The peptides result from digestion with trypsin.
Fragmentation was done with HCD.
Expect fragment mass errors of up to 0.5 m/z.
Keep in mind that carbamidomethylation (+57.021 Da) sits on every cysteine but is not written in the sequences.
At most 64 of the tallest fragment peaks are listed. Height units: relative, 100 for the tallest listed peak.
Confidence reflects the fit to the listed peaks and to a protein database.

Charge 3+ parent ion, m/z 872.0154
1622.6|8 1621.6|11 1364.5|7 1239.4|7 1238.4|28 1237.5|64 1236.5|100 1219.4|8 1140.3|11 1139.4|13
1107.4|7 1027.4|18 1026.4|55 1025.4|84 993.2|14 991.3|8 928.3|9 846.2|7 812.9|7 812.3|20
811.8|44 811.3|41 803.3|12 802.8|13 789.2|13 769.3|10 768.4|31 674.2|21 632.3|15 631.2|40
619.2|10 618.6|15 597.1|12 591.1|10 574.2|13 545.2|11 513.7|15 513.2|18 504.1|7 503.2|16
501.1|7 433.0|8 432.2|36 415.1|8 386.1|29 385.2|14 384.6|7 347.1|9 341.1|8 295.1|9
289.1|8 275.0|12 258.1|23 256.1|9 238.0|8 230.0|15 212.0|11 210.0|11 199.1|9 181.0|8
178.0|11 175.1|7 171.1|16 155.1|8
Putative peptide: FGPTCADEDPCQPNPCHGAAPCR
Conf.: confident
PTMs: only the fixed ones
Elemental formula: C105H156N34O37S4
Theoretical neutral mass: 2613.0253 Da
Neutral mass: 2613.024 Da
Interpreted peaks: 1236.5 -> y11, 1025.4 -> y9, 1237.5 -> y11 isotope, 811.8 -> y14^2+, 631.2 -> y6, 432.2 -> y3, 768.4 -> y7, 513.2 -> y9^2+, 503.2 -> y4, 618.6 -> y11^2+, 632.3 -> y6 isotope, 993.2 -> b9, 1139.4 -> y10, 574.2 -> y5, 1621.6 -> y14, 545.2 -> b5-H2O, 769.3 -> y7 isotope, 928.3 -> y8, 1622.6 -> y14 isotope, 1219.4 -> y11-NH3, 991.3 -> y17^2+, 415.1 -> y3-NH3, 433.0 -> y3 isotope, 384.6 -> y7^2+, 504.1 -> y4 isotope, 175.1 -> y1, 1364.5 -> y12